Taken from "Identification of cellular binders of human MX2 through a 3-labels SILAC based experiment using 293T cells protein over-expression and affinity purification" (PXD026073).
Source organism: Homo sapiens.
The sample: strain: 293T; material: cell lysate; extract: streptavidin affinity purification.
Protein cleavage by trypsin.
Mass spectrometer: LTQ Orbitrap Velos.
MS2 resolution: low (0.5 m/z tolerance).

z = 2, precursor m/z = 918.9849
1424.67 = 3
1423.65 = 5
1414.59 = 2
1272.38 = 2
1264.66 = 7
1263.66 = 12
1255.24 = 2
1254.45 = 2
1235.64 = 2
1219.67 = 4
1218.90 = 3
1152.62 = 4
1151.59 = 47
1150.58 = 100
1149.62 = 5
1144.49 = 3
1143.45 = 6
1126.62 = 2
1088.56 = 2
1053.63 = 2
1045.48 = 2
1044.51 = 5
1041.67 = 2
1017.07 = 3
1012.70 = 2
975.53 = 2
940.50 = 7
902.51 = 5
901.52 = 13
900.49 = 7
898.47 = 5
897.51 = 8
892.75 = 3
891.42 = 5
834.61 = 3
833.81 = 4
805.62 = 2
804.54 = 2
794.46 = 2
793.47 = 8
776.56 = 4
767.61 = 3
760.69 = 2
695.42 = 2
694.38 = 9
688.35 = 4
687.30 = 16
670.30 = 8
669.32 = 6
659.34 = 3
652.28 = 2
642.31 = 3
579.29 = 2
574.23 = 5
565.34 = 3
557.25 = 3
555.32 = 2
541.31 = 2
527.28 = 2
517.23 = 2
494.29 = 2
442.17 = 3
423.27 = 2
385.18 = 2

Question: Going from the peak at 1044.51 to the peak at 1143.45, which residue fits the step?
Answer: Delta = 98.94; match: valine (V) (residue mass 99.07).

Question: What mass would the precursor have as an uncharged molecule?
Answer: With 1.00728 as the proton mass, (m/z − 1.00728) × 2 = 1835.955 Da.

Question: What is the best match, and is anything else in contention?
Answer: GIDQC(cam)IPLFVEAALER(+6)
Conf.: 99%
Also possible: none in contention

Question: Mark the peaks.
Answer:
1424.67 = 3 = ?
1423.65 = 5 = ?
1414.59 = 2 = ?
1272.38 = 2 = ?
1264.66 = 7 = y(11)+ M+1
1263.66 = 12 = y(11)+
1255.24 = 2 = ?
1254.45 = 2 = ?
1235.64 = 2 = ?
1219.67 = 4 = ?
1218.90 = 3 = ?
1152.62 = 4 = ?
1151.59 = 47 = y(10)+ M+1
1150.58 = 100 = y(10)+
1149.62 = 5 = ?
1144.49 = 3 = b(10)+ M+1
1143.45 = 6 = b(10)+
1126.62 = 2 = ?
1088.56 = 2 = ?
1053.63 = 2 = ?
1045.48 = 2 = b(9)+ M+1
1044.51 = 5 = b(9)+
1041.67 = 2 = ?
1017.07 = 3 = ?
1012.70 = 2 = ?
975.53 = 2 = ?
940.50 = 7 = y(8)+
902.51 = 5 = ?
901.52 = 13 = ?
900.49 = 7 = ?
898.47 = 5 = b(8)+ M+1
897.51 = 8 = b(8)+
892.75 = 3 = ?
891.42 = 5 = ?
834.61 = 3 = ?
833.81 = 4 = ?
805.62 = 2 = ?
804.54 = 2 = ?
794.46 = 2 = y(7)+ M+1
793.47 = 8 = y(7)+
776.56 = 4 = ?
767.61 = 3 = ?
760.69 = 2 = ?
695.42 = 2 = y(6)+ M+1
694.38 = 9 = y(6)+
688.35 = 4 = b(6)+ M+1
687.30 = 16 = b(6)+
670.30 = 8 = b(6)-NH3+
669.32 = 6 = b(6)-H2O+
659.34 = 3 = a(6)+
652.28 = 2 = ?
642.31 = 3 = ?
579.29 = 2 = ?
574.23 = 5 = b(5)+
565.34 = 3 = y(5)+
557.25 = 3 = b(5)-NH3+
555.32 = 2 = ?
541.31 = 2 = ?
527.28 = 2 = y(9)++
517.23 = 2 = ?
494.29 = 2 = y(4)+
442.17 = 3 = ?
423.27 = 2 = y(3)+
385.18 = 2 = ?

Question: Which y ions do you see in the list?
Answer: y3, y4, y5, y6, y7, y8, y9, y10 and y11.

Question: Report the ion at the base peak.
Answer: m/z 1150.58 represents y(10)+, namely the last 10 residues (PLFVEAALER), charge 1+.